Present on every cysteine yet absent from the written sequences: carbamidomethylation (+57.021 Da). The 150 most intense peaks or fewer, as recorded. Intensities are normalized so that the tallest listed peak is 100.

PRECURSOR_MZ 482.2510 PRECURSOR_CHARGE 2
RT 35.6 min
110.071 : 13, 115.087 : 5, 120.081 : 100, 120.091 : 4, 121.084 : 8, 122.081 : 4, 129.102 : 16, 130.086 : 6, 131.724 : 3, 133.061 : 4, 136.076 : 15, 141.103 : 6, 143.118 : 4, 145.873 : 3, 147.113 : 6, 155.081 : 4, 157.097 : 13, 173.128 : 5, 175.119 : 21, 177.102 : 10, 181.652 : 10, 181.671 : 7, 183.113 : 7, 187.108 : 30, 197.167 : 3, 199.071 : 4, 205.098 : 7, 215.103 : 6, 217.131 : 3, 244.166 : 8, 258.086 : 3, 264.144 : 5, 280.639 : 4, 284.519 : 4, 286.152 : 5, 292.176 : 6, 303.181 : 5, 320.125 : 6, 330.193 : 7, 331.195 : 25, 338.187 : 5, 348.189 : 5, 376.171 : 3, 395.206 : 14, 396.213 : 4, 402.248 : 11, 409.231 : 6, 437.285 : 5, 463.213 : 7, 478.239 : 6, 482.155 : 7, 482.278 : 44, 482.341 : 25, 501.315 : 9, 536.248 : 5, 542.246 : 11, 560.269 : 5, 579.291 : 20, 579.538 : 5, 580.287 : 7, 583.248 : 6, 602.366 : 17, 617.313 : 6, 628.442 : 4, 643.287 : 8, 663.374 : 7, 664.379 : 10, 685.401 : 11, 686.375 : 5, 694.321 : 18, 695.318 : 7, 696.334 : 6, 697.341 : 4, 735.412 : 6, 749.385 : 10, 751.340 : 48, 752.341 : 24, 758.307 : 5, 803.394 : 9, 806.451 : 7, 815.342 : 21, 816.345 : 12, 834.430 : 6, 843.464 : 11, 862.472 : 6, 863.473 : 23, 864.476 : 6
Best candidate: DVM(ox)TVVQR
Estimated probability: 90%
Modifications: oxidation on M3 | Chemical formula: C39H70N12O14S | Monoisotopic mass: 962.4855 Da | Error: +2.0 ppm | Intensity explained: 14% | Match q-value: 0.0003 | Protein: DNA integrity scanning protein DisA (disA, P9WNW5) | Taxon: Mycobacterium tuberculosis
Peak annotations: 175.119: y1; 303.181: y2; 402.248: y3; 501.315: y4; 602.366: y5; 749.385: y6; 215.103: b2; 286.152: y2-NH3; 685.401: y6-CH4SO; 187.108: a2

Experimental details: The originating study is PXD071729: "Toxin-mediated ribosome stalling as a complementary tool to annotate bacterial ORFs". This sample is of Mycobacterium tuberculosis H37Rv origin. Digestion: trypsin. Acquired on Orbitrap Eclipse.